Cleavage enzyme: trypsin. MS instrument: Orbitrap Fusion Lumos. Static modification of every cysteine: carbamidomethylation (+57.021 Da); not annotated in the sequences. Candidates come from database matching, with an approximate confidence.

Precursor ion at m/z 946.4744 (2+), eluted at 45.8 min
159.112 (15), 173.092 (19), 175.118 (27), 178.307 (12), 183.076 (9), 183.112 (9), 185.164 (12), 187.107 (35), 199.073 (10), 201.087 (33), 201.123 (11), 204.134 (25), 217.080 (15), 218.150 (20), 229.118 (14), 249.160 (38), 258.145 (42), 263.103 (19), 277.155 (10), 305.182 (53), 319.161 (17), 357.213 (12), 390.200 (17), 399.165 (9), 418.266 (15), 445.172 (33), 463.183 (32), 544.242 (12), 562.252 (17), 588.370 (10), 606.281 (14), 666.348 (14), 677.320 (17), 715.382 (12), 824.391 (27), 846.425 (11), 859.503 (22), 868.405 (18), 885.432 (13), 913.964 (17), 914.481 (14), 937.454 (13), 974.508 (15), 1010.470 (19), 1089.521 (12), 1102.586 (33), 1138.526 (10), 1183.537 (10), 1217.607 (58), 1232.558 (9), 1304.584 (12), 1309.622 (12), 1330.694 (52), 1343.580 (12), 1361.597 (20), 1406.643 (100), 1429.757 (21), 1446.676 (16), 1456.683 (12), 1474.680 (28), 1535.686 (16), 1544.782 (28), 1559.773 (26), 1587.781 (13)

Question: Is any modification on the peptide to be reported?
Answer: Yes, the peptide has deamidation on N4.

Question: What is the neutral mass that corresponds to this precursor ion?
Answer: Take the m/z, subtract 1.00728, multiply what remains by 2, and you get 1890.934 Da.

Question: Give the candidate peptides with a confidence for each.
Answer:
1) EAFN[Deamidated]VIDQDRDGIISAK, 0.99

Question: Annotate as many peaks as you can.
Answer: y2 +AK = 218.150, y3 +S = 305.182, y4 +I = 418.266, y6 +GI = 588.370, y8 +RD = 859.503, y10 +QD = 1102.586, y11 +D = 1217.607, y12 +I = 1330.694, y13 +V = 1429.757, y13²⁺ = 715.382, y14 +N[Deamidated] = 1544.782, y15²⁺ +F = 846.425, b2 +EA = 201.087, b4 +FN[Deamidated] = 463.183, b5 +V = 562.252, b11 = 1304.584, b12 +G = 1361.597, b13 +I = 1474.680, b14 +I = 1587.781, y2-NH3 = 201.123, b2-H2O = 183.076, b4-H2O = 445.172, b5-H2O = 544.242, b12-H2O = 1343.580, b13-H2O = 1456.683, a2 = 173.092, a13 = 1446.676, a14 = 1559.773, internal ID = 229.118, internal FN[Deamidated] = 263.103

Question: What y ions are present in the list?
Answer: y2, y3, y4, y6, y8, y10, y11, y12, y13, y14 and y15.

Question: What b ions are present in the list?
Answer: b2, b4, b5, b11, b12, b13 and b14.

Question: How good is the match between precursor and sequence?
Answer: The error is +1.0 ppm relative to the theoretical m/z of 946.4734.

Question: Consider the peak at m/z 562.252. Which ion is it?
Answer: mz=562.252; ion=b5; description=the first 5 residues (EAFNV), charge 1+